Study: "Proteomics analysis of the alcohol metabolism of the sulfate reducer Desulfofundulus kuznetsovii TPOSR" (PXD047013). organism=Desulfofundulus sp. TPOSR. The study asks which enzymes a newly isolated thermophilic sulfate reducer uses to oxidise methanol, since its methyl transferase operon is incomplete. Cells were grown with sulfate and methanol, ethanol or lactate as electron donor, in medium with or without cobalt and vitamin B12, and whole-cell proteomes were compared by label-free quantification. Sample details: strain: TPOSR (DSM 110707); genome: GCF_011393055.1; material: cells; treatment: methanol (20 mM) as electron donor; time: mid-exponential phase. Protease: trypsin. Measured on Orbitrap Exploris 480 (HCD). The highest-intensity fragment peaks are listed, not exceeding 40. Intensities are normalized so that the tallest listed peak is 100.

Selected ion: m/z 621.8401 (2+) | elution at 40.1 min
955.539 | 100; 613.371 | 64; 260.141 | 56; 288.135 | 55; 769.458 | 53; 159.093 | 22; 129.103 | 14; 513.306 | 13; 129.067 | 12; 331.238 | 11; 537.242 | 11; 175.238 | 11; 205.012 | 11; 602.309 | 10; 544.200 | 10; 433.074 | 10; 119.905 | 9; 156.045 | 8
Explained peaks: 159.093 = W immonium; 260.141 = a2+; 288.135 = b2+; 613.371 = y5+; 769.458 = y7+; 955.539 = y8+
Rank 1: TWWGVPVELR (confidence 0.80)